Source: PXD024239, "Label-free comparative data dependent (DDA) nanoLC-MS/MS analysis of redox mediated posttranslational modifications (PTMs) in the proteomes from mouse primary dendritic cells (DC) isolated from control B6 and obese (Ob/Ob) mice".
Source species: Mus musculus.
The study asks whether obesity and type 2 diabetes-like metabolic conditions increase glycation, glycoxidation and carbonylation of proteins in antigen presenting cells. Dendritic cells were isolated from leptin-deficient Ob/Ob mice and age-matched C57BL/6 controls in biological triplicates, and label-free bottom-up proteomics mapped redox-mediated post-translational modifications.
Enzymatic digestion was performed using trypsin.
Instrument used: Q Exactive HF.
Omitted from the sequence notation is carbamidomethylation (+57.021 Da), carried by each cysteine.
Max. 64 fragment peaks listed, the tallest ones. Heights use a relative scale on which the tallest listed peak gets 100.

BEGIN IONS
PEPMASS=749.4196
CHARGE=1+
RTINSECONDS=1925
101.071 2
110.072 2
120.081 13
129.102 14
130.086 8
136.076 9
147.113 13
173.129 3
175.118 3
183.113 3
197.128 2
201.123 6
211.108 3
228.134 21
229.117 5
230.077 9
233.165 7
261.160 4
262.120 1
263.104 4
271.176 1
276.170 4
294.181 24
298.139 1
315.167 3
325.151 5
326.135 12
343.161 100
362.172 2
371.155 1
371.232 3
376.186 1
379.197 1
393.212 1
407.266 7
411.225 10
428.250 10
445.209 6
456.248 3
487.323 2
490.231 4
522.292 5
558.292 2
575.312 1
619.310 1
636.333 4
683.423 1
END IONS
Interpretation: VAGDIFK
Assignment confidence: near certain, 98%
Modifications: none
Molecular formula: C35H56N8O10
Calculated monoisotopic mass: 748.4119 Da
Precursor error: +0.5 ppm
Explained intensity: 70%
Peak identities: 120.08 -> imm. F, 129.10 -> y1-H2O, 147.11 -> y1, 201.12 -> int DI-CO, 228.13 -> b3, 229.12 -> int DI, 233.17 -> int IF-CO, 261.16 -> int IF, 276.17 -> y2-H2O, 294.18 -> y2, 315.17 -> a4, 325.15 -> b4-H2O, 343.16 -> b4, 376.19 -> int DIF, 407.27 -> y3, 428.25 -> a5, 456.25 -> b5, 522.29 -> y4